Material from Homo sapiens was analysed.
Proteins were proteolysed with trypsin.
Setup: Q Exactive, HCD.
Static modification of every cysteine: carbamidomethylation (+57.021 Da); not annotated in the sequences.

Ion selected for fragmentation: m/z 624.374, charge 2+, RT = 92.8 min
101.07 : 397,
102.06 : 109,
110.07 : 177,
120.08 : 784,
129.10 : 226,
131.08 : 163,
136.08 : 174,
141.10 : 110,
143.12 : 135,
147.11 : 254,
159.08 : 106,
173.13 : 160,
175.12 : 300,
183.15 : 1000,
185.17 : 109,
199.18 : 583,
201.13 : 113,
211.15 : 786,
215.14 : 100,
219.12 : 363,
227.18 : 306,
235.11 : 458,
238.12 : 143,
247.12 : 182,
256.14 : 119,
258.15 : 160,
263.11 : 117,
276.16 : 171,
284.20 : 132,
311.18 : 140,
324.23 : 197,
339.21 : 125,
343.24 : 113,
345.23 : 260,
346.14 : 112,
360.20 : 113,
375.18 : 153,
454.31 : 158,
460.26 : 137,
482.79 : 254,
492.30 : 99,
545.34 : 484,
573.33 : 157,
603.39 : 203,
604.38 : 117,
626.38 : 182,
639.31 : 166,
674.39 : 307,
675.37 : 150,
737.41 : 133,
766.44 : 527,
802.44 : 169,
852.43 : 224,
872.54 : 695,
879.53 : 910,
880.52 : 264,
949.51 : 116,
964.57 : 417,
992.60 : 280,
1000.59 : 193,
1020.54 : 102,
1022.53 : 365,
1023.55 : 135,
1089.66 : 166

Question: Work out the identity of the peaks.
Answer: 147.11 y1, 276.16 y2, 603.39 y5, 766.44 y6, 879.53 y7, 992.60 y8, 1089.66 y9, 545.34 y9(2+), 159.08 b2, 256.14 b3, 129.10 y1-18, 258.15 y2-18, 238.12 b3-18, 131.08 a2, 324.23 PLL internal, 102.06 immonium E, 136.08 immonium Y

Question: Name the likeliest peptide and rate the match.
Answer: ASPLLYTLIEK - 0.99

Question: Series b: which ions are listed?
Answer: b2 and b3.

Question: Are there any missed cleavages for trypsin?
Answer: Zero.